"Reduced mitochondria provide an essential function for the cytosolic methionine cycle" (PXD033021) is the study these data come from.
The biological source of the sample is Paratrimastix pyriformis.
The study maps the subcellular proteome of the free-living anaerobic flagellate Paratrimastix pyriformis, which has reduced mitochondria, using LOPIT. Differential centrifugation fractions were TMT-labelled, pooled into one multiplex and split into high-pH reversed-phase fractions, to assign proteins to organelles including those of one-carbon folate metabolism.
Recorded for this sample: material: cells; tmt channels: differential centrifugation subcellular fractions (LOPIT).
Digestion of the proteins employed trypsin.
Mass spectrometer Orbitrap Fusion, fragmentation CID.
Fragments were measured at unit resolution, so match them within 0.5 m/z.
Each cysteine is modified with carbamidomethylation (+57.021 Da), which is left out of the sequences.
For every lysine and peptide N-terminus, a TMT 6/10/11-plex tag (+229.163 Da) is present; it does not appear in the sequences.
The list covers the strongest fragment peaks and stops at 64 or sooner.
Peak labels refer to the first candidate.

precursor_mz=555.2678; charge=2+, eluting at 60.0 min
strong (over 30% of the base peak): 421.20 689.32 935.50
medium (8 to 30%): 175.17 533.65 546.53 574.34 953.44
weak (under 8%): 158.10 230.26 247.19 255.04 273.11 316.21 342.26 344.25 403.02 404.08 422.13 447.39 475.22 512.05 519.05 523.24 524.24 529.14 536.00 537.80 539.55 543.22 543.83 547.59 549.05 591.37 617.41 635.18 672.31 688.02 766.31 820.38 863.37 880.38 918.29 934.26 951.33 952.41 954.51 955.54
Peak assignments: {"175.17": "y1", "421.20": "y3", "635.18": "y5", "766.31": "y6", "344.25": "b1", "475.22": "b2", "574.34": "b3", "689.32": "b4", "820.38": "b5", "935.50": "b6", "273.11": "y2-NH3", "404.08": "y3-NH3", "447.39": "a2", "546.53": "parent-H2O++", "422.13": "y3 isotope"}
Best candidate: NMVDMDR (99%)
Calculated monoisotopic mass: 1108.5208 Da; Bonds covered: 6 of 6; From protein: Coenzyme A disulfide reductase (PAPYR_10563, A0ABQ8U5N0); Position in protein: 139-145; Species: Paratrimastix pyriformis; Measured neutral mass: 1108.521 Da